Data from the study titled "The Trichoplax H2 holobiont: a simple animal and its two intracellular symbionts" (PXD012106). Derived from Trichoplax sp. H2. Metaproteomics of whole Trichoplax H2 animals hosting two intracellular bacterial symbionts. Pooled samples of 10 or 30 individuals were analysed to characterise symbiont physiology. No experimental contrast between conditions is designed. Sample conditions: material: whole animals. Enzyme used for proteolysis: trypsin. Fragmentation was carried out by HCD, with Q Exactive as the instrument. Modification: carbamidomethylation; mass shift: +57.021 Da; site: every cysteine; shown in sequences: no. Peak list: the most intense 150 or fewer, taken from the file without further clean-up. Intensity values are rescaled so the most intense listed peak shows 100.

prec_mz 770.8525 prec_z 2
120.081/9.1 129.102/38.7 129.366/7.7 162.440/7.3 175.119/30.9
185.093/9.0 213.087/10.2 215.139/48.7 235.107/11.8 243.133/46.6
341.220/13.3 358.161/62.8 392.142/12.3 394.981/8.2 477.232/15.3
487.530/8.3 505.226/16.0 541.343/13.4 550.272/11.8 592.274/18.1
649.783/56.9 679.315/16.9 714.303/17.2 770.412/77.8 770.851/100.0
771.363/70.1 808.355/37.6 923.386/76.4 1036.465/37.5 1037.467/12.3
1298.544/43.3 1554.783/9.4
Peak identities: 175.119 y_1, 550.272 y_4, 679.315 y_5, 808.355 y_6, 923.386 y_7, 1036.465 y_8, 592.274 y_9++, 1298.544 y_10, 649.783 y_10++, 714.303 y_11++, 243.133 b_2, 358.161 b_3, 505.226 b_4, 215.139 a_2, 477.232 a_4, 770.851 precursor++, 392.142 internal-EDF, 120.081 F immonium, 1037.467 y_8 isotope
Suggested sequence: IEDFIDEESCKR
Probability: 0.99
Modified residues: only the fixed ones; Formula: C64H101N17O25S; Theoretical neutral mass: 1539.6875 Da; Matched intensity: 70%; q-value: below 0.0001; Neutral mass: 1539.690 Da